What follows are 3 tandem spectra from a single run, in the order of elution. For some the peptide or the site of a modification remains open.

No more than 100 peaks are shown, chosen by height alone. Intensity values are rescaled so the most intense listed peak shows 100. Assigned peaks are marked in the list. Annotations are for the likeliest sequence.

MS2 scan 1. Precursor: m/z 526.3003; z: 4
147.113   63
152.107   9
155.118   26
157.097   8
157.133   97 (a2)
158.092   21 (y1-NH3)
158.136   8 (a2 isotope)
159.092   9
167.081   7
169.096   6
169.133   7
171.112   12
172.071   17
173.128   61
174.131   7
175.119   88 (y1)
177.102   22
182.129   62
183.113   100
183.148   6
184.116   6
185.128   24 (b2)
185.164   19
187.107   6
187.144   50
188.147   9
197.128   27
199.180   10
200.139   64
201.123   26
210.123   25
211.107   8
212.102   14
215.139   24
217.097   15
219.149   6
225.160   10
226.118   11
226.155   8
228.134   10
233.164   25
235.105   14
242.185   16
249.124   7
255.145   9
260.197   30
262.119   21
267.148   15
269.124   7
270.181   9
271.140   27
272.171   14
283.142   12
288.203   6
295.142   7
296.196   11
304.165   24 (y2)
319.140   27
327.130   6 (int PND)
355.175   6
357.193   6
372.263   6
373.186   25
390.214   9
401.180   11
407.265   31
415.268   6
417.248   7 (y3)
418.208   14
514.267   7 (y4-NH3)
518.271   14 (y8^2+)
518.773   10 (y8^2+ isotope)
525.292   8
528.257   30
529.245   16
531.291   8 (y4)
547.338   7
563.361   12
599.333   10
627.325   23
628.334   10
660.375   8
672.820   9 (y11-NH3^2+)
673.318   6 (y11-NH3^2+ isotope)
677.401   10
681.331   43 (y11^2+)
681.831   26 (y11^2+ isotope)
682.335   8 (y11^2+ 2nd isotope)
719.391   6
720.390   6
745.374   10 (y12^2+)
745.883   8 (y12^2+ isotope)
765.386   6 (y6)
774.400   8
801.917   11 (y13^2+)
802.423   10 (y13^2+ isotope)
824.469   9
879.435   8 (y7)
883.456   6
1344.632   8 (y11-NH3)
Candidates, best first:
1) AILTVLKPNDRNSFNIER with an M+2 precursor | 45%
2) AILTVLKPNDRNSFNLER with an M+2 precursor | 45%
The sequence fits with Ile and with Leu.

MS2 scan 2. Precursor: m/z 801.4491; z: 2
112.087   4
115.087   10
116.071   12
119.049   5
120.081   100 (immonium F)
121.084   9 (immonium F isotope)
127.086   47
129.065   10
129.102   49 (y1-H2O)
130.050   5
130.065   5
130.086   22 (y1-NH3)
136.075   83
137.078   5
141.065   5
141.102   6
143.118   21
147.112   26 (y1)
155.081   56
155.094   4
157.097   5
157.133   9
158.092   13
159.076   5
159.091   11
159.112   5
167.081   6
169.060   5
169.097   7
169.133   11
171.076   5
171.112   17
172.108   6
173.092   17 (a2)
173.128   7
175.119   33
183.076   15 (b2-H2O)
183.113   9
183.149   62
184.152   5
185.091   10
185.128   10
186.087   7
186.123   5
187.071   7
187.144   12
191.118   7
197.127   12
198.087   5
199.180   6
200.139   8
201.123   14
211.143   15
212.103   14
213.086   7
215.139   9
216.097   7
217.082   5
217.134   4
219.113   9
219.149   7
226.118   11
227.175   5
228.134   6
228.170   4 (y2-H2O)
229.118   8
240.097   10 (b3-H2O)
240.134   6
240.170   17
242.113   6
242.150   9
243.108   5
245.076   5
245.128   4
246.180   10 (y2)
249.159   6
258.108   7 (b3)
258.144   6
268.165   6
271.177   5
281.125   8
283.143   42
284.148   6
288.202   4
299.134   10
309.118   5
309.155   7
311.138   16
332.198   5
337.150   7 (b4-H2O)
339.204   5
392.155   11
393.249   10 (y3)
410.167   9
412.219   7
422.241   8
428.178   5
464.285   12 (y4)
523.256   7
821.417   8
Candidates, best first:
1) EAGPIQGGTTIIAFVK | 75%

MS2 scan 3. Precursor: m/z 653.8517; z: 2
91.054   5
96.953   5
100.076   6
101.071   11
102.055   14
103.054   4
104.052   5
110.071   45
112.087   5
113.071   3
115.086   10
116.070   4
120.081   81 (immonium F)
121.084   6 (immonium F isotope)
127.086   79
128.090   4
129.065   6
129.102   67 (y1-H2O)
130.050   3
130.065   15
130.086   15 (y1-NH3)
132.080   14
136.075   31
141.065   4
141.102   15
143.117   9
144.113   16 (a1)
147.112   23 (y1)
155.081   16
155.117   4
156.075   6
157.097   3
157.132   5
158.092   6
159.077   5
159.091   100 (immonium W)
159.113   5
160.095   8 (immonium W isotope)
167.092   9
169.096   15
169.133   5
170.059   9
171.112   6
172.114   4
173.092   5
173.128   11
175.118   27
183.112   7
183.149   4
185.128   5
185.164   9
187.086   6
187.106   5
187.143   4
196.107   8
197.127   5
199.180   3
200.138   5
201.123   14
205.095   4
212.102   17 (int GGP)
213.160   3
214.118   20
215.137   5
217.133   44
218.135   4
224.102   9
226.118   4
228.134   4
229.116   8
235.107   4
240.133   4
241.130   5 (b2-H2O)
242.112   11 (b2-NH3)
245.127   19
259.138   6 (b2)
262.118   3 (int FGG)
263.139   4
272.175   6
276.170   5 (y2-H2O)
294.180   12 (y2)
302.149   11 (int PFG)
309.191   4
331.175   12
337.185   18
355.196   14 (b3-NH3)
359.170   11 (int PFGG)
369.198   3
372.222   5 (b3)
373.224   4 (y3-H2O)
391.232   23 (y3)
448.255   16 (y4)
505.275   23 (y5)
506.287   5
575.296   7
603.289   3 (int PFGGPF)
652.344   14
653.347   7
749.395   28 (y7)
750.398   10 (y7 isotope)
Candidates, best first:
1) K(+43.01)SLWPFGGPFK | 85%

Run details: Proteins were cut into peptides with trypsin. The technique used to fragment the peptides was HCD.